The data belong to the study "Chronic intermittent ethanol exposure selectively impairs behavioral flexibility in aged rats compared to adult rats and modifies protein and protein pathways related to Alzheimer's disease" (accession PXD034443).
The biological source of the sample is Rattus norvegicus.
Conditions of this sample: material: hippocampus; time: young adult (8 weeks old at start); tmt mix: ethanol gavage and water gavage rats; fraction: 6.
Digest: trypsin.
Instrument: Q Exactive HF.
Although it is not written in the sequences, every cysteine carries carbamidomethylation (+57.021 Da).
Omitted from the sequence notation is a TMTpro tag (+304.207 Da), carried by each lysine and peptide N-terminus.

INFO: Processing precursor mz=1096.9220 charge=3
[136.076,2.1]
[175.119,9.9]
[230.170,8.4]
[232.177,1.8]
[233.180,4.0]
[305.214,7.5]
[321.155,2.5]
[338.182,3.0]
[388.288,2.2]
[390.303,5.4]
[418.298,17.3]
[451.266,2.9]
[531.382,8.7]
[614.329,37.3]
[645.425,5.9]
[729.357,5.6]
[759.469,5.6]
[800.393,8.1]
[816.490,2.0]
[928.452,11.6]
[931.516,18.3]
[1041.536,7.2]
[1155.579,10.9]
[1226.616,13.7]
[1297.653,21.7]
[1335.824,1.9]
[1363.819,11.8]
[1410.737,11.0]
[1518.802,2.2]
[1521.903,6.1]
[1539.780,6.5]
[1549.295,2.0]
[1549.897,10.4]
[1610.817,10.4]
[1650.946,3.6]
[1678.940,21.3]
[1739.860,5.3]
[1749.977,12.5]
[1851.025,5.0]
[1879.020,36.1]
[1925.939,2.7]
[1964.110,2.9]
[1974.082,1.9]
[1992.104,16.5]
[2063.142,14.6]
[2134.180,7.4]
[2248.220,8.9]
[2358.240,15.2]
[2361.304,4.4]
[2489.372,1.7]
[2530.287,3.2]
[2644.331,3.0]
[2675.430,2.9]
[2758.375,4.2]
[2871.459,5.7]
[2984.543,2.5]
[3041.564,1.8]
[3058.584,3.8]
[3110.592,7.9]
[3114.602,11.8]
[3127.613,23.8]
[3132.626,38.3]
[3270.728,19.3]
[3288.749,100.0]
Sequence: LLNNGDKWEAEIAANIQADYLYR (confidence 0.99)
Chemical formula: C136[13C]14H232N34[15N]4O44 | Error: +0.2 ppm | Bonds covered: 22 of 22 | Precursor neutral mass: 3287.744 Da | Order not fixed by the main ion series: none
Peak assignments:
136.076 Y immonium
175.119 y1
305.214 tag ion
321.155 y2-NH3
338.182 y2
390.303 a1
418.298 b1
451.266 y3
531.382 b2
614.329 y4
645.425 b3
729.357 y5
759.469 b4
800.393 y6
816.490 b5
928.452 y7
931.516 b6
1041.536 y8
1155.579 y9
1226.616 y10
1297.653 y11
1335.824 a7
1363.819 b7
1410.737 y12
1521.903 a8
1539.780 y13
1549.897 b8
1610.817 y14
1650.946 a9
1678.940 b9
1739.860 y15
1749.977 b10
1851.025 a11
1879.020 b11
1925.939 y16
1964.110 a12
1974.082 b12-H2O
1992.104 b12
2063.142 b13
2134.180 b14
2248.220 b15
2358.240 y17
2361.304 b16
2489.372 b17
2530.287 y19
2644.331 y20
2675.430 b19
2758.375 y21
2871.459 y22
3288.749 prec